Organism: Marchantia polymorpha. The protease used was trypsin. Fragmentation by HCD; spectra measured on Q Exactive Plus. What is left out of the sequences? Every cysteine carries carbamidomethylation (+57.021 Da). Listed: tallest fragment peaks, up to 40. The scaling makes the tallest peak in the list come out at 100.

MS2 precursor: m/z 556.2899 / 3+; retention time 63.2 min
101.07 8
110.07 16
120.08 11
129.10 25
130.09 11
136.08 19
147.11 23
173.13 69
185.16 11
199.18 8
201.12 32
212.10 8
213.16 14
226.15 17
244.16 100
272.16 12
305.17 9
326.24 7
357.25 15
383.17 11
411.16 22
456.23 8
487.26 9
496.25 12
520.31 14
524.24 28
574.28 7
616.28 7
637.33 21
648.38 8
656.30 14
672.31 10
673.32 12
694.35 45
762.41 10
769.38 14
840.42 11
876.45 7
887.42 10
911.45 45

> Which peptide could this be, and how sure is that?
SDAHLLGPNNQYLPK
Posterior probability: 99%
Runners-up: none in contention

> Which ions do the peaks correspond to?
{"y1": 147.11, "y2": 244.16, "y3": 357.25, "y4": 520.31, "y6": 762.41, "y7": 876.45, "y8²⁺": 487.26, "b4": 411.16, "b5": 524.24, "b6": 637.33, "b7": 694.35, "b11²⁺": 574.28, "y1-H2O": 129.10, "y1-NH3": 130.09, "y2-H2O": 226.15, "a4": 383.17, "a5": 496.25, "internal PN": 212.10, "immonium Q": 101.07, "immonium H": 110.07, "immonium Y": 136.08}

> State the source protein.
TOG domain-containing protein (AXG93_1440s1130, A0A176W1X6), residues 1042 to 1056.

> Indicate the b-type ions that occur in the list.
b4, b5, b6, b7 and b11.

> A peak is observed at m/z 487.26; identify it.
m/z 487.26, ion y8²⁺, the last 8 residues (PNNQYLPK), charge 2+.

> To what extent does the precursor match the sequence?
Calculated m/z 556.2898 implies an error of +0.2 ppm.